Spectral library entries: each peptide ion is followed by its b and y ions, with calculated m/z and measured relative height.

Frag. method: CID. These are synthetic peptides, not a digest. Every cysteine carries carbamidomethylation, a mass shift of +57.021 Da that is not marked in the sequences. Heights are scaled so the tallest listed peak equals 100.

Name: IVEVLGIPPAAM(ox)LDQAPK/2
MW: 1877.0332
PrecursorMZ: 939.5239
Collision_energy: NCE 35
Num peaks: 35
315.203 1 y3
342.202 1 b3
441.271 2 b4
443.261 1 y4
480.745 1 y9++
529.271 1 y10++
554.355 2 b5
558.288 1 y5
577.797 1 y11++
611.376 17 b6
634.339 1 y12++
662.850 1 y13++
671.372 1 y6
719.392 1 y14++
724.460 40 b7
768.926 1 y15++
818.408 1 y7
821.513 1 b8
833.448 1 y16++
889.445 1 y8
960.482 1 y9
989.603 1 b10
1057.535 1 y10
1060.640 1 b11
1154.587 100 y11
1207.676 1 b12
1267.672 2 y12
1320.760 1 b13
1324.693 6 y13
1435.786 1 b14
1437.777 1 y14
1536.845 1 y15
1563.845 1 b15
1634.882 1 b16
1731.935 1 b17

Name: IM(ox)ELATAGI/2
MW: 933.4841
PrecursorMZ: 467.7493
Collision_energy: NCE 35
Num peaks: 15
132.102 1 y1
189.123 19 y2
260.160 18 y3
261.127 5 b2
361.208 81 y4
390.169 48 b3
432.245 30 y5
503.253 16 b4
545.329 2 y6
574.291 100 b5
674.372 11 y7
675.338 38 b6
746.375 45 b7
803.397 98 b8
821.407 5 y8

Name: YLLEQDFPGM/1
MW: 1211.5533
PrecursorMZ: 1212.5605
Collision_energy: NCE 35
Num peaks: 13
390.239 1 b3
451.201 6 y4
519.281 4 b4
566.228 1 y5
647.340 10 b5
694.286 6 y6
762.367 16 b6
823.329 5 y7
909.435 100 b7
936.413 7 y8
1006.488 6 b8
1049.497 1 y9
1063.510 15 b9

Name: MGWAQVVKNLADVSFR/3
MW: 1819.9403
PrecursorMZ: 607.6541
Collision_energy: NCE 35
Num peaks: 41
175.119 1 y1
189.069 1 b2
205.113 1 y3++
254.648 1 y4++
312.161 1 y5++
322.187 13 y2
347.680 1 y6++
375.149 4 b3
404.222 1 y7++
409.219 38 y3
446.186 3 b4
450.742 1 b8++
461.243 1 y8++
508.288 42 y4
525.291 7 y9++
564.305 58 b10++
574.244 5 b5
574.825 9 y10++
599.824 31 b11++
623.315 100 y5
624.359 35 y11++
657.337 57 b12++
673.313 7 b6
688.388 8 y12++
694.352 55 y6
706.871 34 b13++
723.907 15 y13++
750.387 20 b14++
772.381 18 b7
807.436 2 y7
816.946 10 y14++
823.922 1 b15++
845.457 15 y15++
900.476 2 b8
921.479 4 y8
1014.519 4 b9
1049.574 1 y9
1127.603 1 b10
1148.642 1 y10
1198.640 1 b11
1313.667 1 b12